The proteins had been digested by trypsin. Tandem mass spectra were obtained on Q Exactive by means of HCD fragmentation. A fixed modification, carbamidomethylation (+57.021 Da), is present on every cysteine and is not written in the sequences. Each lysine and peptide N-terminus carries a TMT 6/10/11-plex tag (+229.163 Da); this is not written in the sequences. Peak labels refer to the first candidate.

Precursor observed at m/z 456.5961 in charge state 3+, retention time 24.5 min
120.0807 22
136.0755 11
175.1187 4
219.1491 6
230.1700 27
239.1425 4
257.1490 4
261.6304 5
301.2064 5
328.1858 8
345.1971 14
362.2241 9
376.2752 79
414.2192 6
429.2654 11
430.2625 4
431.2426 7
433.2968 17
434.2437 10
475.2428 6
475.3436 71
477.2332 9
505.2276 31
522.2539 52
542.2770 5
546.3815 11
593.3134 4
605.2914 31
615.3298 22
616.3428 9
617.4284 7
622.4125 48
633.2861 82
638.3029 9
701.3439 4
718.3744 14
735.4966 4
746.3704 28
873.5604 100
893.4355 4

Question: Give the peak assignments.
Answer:
| m/z | ion |
|---|---|
| 376.2752 | y1+ |
| 475.3436 | y2+ |
| 622.4125 | y3+ |
| 735.4966 | y4+ |
| 345.1971 | b1+ |
| 505.2276 | b2+ |
| 633.2861 | b3+ |
| 746.3704 | b4+ |
| 893.4355 | b5+ |
| 477.2332 | a2+ |
| 605.2914 | a3+ |
| 718.3744 | a4+ |
| 120.0807 | imm F |
| 230.1700 | whole tag |

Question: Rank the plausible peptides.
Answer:
1. DCQLFVK, firm, 99%

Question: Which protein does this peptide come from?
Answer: ATP phosphoribosyltransferase 1, chloroplastic (HISN1A, Q9S762), residues 98 to 104 (shared; other genes: 7).